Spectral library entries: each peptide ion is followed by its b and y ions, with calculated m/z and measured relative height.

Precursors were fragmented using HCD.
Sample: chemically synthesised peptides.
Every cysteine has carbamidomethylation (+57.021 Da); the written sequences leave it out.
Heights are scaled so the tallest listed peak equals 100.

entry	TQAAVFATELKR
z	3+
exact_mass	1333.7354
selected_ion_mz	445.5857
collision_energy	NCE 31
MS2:
175.119	29.0 y1,
208.653	4.0 y3^2,
230.114	80.0 b2,
301.151	18.0 b3,
303.214	13.0 y2,
323.698	23.0 y5^2,
359.216	23.0 y6^2,
372.188	8.0 b4,
416.298	28.0 y3,
432.751	97.0 y7^2,
471.256	7.0 b5,
482.285	48.0 y8^2,
517.803	30.0 y9^2,
545.341	34.0 y4,
553.322	53.0 y10^2,
617.351	3.0 y11^2,
618.325	2.0 b6,
646.388	81.0 y5,
717.425	96.0 y6,
864.494	100.0 y7,
963.562	14.0 y8,
1034.599	4.0 y9

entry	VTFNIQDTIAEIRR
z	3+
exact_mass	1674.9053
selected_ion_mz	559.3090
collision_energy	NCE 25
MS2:
201.123	17.0 b2,
429.761	3.0 y7^2,
462.235	2.0 b4,
487.275	5.0 y8^2,
551.304	23.0 y9^2,
575.319	1.0 b5,
607.846	16.0 y10^2,
664.868	36.0 y11^2,
738.402	100.0 y12^2,
788.926	35.0 y13^2

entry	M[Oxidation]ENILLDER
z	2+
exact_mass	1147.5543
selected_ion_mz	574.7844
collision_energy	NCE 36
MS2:
175.119	19.0 y1,
277.085	28.0 b2,
304.162	100.0 y2,
391.128	23.0 b3,
419.188	17.0 y3,
504.212	8.0 b4,
532.273	27.0 y4,
645.357	51.0 y5,
758.441	23.0 y6,
872.484	30.0 y7,
1001.526	7.0 y8

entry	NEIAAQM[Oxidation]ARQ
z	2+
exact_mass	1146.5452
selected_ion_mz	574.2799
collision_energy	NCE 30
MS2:
244.093	88.0 b2,
303.178	6.0 y2,
357.177	41.0 b3,
360.677	8.0 y6^2,
374.215	11.0 y3,
428.214	10.0 b4,
521.250	16.0 y4,
649.309	19.0 y5,
720.346	45.0 y6,
791.383	100.0 y7,
904.467	43.0 y8

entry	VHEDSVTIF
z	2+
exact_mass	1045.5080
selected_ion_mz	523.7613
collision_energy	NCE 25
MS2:
166.086	84.8 y1,
237.135	2.5 b2,
279.170	30.4 y2,
366.177	2.5 b3,
380.218	2.5 y3,
384.680	11.4 b7^2,
481.204	2.5 b4,
568.236	7.6 b5,
667.305	25.3 b6,
768.352	100.0 b7,
881.436	41.8 b8

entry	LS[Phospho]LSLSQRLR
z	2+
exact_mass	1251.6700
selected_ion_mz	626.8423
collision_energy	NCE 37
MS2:
175.119	100.0 y1,
288.203	25.0 y2,
330.201	12.0 y5^2,
386.743	19.0 y6^2,
430.259	29.0 y7^2,
444.304	7.0 y3,
486.801	43.0 y8^2,
572.363	9.0 y4,
659.395	34.0 y5,
772.479	14.0 y6,
859.511	37.0 y7,
972.595	3.0 y8

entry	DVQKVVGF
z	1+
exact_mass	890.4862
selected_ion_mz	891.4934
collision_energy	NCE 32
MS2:
215.103	24.0 b2,
223.108	2.0 y2,
322.176	2.0 y3,
343.161	54.0 b3,
471.256	23.0 b4,
549.340	12.0 y5,
570.325	100.0 b5,
669.393	37.0 b6,
677.398	2.0 y6,
726.414	5.0 b7

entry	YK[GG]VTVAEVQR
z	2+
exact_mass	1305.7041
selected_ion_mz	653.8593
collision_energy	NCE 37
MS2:
175.119	12.0 y1,
303.178	3.0 y2,
402.246	10.0 y3,
406.208	8.0 b2,
505.277	10.0 b3,
531.289	5.0 y4,
602.326	22.0 y5,
701.394	19.0 y6,
802.442	74.0 y7,
901.510	100.0 y8,
1143.648	5.0 y9

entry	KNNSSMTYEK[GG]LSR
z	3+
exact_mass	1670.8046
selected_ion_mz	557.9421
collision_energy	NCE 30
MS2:
175.119	21.0 y1,
243.145	4.0 b2,
262.151	52.0 y2,
266.130	3.0 b5^2,
309.190	13.0 y4^2,
331.650	1.0 b6^2,
357.188	3.0 b3,
373.711	8.0 y5^2,
375.235	70.0 y3,
382.174	13.0 b7^2,
444.220	5.0 b4,
455.243	34.0 y6^2,
505.767	12.0 y7^2,
531.252	36.0 b5,
571.287	4.0 y8^2,
614.803	2.0 y9^2,
617.373	89.0 y4,
649.296	6.0 b10^2,
658.319	5.0 y10^2,
662.293	50.0 b6,
705.838	2.0 b11^2,
715.341	8.0 y11^2,
746.416	100.0 y5,
749.354	2.0 b12^2,
763.340	52.0 b7,
772.362	5.0 y12^2,
909.479	58.0 y6,
926.404	18.0 b8,
1010.527	28.0 y7,
1055.446	9.0 b9,
1141.567	3.0 y8,
1228.599	3.0 y9,
1315.631	1.0 y10